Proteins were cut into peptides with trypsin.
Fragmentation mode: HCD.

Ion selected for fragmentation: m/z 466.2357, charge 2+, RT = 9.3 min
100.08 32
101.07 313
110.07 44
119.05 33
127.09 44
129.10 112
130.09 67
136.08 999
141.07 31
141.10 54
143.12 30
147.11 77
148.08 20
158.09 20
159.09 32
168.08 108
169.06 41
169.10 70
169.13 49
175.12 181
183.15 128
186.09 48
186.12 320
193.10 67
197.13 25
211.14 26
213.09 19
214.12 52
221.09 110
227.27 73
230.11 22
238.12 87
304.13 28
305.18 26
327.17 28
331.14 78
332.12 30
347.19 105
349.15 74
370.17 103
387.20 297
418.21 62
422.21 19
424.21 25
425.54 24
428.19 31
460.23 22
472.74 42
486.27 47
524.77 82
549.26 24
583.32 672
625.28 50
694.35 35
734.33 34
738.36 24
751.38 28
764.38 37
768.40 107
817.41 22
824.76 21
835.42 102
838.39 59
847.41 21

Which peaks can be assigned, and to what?
136.08: Y immonium, 583.32: y5, 101.07: Q immonium, 387.20: y3, 175.12: y1, 221.09: b2, 768.40: y7, 347.19: y6-H2O²⁺, 370.17: y3-NH3, 331.14: b3-H2O, 349.15: b3, 193.10: a2, 169.13: PV-CO internal, 186.09: GQ internal, 486.27: y4, 694.35: y6-NH3, 428.19: b4-H2O, 332.12: b3-NH3, 751.38: y7-NH3, 197.13: PV internal, 158.09: y1-NH3, 213.09: PD internal

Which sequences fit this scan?
YGQPVPDR
Confidence in the match: 0.99

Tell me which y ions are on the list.
y1, y3, y4, y5 and y7.